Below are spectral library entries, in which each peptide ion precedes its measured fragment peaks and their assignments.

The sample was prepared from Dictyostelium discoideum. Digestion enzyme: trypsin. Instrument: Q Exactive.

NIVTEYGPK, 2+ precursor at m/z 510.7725
#1 72.0813 = 14 (imm(V))
#2 84.0814 = 2 (imm(K-NH3))
#3 86.0968 = 30 (imm(L/I))
#4 87.0558 = 3 (a1)
#5 88.0396 = 12
#6 110.0710 = 2
#7 129.1023 = 3 (y1-H2O)
#8 133.0427 = 3
#9 136.0755 = 11 (imm(Y))
#10 141.1022 = 4
#11 147.1121 = 2 (y1)
#12 155.0814 = 4 (internal-GP)
#13 155.1174 = 10
#14 159.0916 = 2
#15 173.1279 = 3 (internal-VT-CO)
#16 175.1187 = 3
#17 183.1124 = 13 (internal-VT-H2O)
#18 191.0814 = 9
#19 200.1390 = 100 (a2)
#20 201.1227 = 3 (internal-VT)
#21 209.2238 = 17
#22 226.1546 = 4 (y2-H2O)
#23 228.1340 = 22 (b2)
#24 244.1650 = 10 (y2)
#25 301.1862 = 16 (y3)
#26 312.1555 = 3
#27 322.1544 = 7
#28 327.2018 = 3 (b3)
#29 350.1499 = 3
#30 457.2498 = 8
#31 464.2501 = 18 (y4)
#32 493.7409 = 2
#33 556.3185 = 3
#34 575.2838 = 2 (y5-H2O)
#35 593.2946 = 5 (y5)
#36 670.3622 = 11
#37 694.3380 = 29 (y6)
#38 775.4157 = 4
#39 793.4069 = 52 (y7)
#40 916.4743 = 4
Match confidence: near certain, 99%

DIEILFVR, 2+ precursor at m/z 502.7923
#1 75.6894 = 5
#2 86.0966 = 13 (imm(L/I))
#3 89.0599 = 20
#4 91.0571 = 11
#5 91.5316 = 6
#6 131.5674 = 7
#7 133.0857 = 12
#8 149.0439 = 10
#9 167.0545 = 39
#10 175.1205 = 6
#11 201.1226 = 64 (a2)
#12 209.9599 = 21
#13 209.9853 = 86
#14 229.1188 = 9 (b2)
#15 279.4529 = 7
#16 281.0512 = 11
#17 284.0825 = 6
#18 299.0603 = 100
#19 301.0946 = 28
#20 315.5870 = 7
#21 344.9756 = 21
#22 358.1579 = 12 (b3)
#23 359.0271 = 17
#24 415.0375 = 30
#25 421.2497 = 7 (y3)
#26 534.3357 = 12 (y4)
#27 647.4183 = 8 (y5)
#28 776.4591 = 20 (y6)
Match confidence: near certain, 99%

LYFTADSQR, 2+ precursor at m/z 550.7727
#1 84.0449 = 7 (imm(Q-NH3))
#2 84.0814 = 6
#3 86.0968 = 66 (imm(L/I))
#4 102.0553 = 7
#5 110.0716 = 4
#6 116.0707 = 7
#7 120.0807 = 31 (imm(F))
#8 129.1024 = 6
#9 136.0756 = 100 (imm(Y))
#10 147.0764 = 7
#11 171.0762 = 5
#12 173.0920 = 5 (internal-TA)
#13 175.1182 = 16 (y1)
#14 189.0865 = 12
#15 195.0751 = 5
#16 207.1133 = 12
#17 210.0496 = 28
#18 210.0751 = 13
#19 221.1287 = 5
#20 235.1094 = 4
#21 249.1272 = 7
#22 249.1593 = 95 (a2)
#23 249.1887 = 5
#24 274.1172 = 6
#25 277.1537 = 29 (b2)
#26 283.1424 = 5
#27 286.1418 = 5
#28 292.1297 = 6
#29 303.6718 = 6
#30 377.2211 = 6
#31 390.2090 = 33 (y3)
#32 505.2355 = 11 (y4)
#33 576.2746 = 31 (y5)
#34 650.3649 = 4
#35 677.3207 = 50 (y6)
#36 710.3703 = 4
#37 723.3157 = 5
#38 806.3766 = 7 (y7-H2O)
#39 824.3871 = 93 (y7)
#40 987.4525 = 9 (y8)
Match confidence: near certain, 99%

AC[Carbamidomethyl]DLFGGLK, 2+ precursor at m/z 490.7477
#1 84.0810 = 4 (imm(K-NH3))
#2 86.0968 = 11 (imm(L/I))
#3 89.0713 = 99
#4 115.0867 = 27
#5 120.0808 = 9 (imm(F))
#6 129.1019 = 10 (y1-H2O)
#7 130.0860 = 6 (y1-NH3)
#8 133.0429 = 12 (imm(C(cam)))
#9 141.0656 = 5
#10 147.1127 = 19 (y1)
#11 185.0553 = 6
#12 198.0214 = 6
#13 201.1229 = 5 (internal-DL-CO)
#14 204.0797 = 33 (a2)
#15 209.7019 = 22
#16 209.7311 = 5
#17 209.9685 = 6
#18 209.9865 = 6
#19 210.0049 = 5
#20 215.0483 = 41
#21 229.1171 = 5 (internal-DL)
#22 230.0594 = 6
#23 232.0748 = 33 (b2)
#24 256.0923 = 15
#25 260.1964 = 10 (y2)
#26 262.1169 = 9 (internal-FGG)
#27 276.0643 = 23 (internal-C[Carbamidomethyl]D)
#28 317.2176 = 14 (y3)
#29 347.1014 = 22 (b3)
#30 347.2053 = 8
#31 374.2389 = 49 (y4)
#32 375.2000 = 5 (internal-LFGG)
#33 389.1490 = 7 (internal-C[Carbamidomethyl]DL)
#34 446.2267 = 9 (y8-H2O++)
#35 446.7214 = 5
#36 455.2260 = 13 (y8++)
#37 521.3073 = 55 (y5)
#38 634.3909 = 42 (y6)
#39 749.4176 = 100 (y7)
#40 909.4494 = 8 (y8)
Match confidence: near certain, 99%

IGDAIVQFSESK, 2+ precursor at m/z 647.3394
#1 106.2586 = 7
#2 110.0716 = 8
#3 120.0799 = 8 (imm(F))
#4 171.1114 = 11 (b2)
#5 192.0967 = 8
#6 201.1209 = 7
#7 209.9685 = 100
#8 244.0911 = 8 (internal-GDA)
#9 265.8073 = 7
#10 286.1385 = 29 (b3)
#11 303.6711 = 16
#12 325.7066 = 9
#13 329.1822 = 8 (a4)
#14 337.8564 = 7
#15 347.4477 = 8
#16 357.1738 = 21 (b4)
#17 399.1242 = 11
#18 442.2663 = 10
#19 450.2183 = 8 (y4)
#20 474.1672 = 6
#21 551.1295 = 7
#22 725.3469 = 10 (y6)
#23 824.4139 = 37 (y7)
#24 937.5026 = 10 (y8)
#25 1123.5519 = 10 (y10)
Match confidence: near certain, 99%

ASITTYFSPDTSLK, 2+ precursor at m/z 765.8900
#1 116.0706 = 7
#2 116.1872 = 4
#3 130.0852 = 6 (y1-NH3)
#4 136.0755 = 7 (imm(Y))
#5 155.7111 = 5
#6 157.1956 = 5
#7 159.0756 = 7 (b2)
#8 185.0919 = 8 (internal-SP)
#9 208.9998 = 20
#10 209.0242 = 100
#11 215.1383 = 8 (internal-IT)
#12 254.1497 = 17 (b3-H2O)
#13 330.1461 = 6
#14 347.2267 = 6 (y3)
#15 373.2060 = 7 (b4)
#16 448.2753 = 14 (y4)
#17 456.2411 = 6 (b5-H2O)
#18 660.3517 = 37 (y6)
#19 661.3695 = 7
#20 747.3924 = 31 (y7)
#21 748.3833 = 9
#22 894.4532 = 46 (y8)
#23 976.3873 = 7
#24 1057.5170 = 36 (y9)
#25 1075.4457 = 10
#26 1158.5726 = 26 (y10)
#27 1232.2021 = 6
#28 1259.6183 = 16 (y11)
#29 1302.5446 = 6
Match confidence: near certain, 99%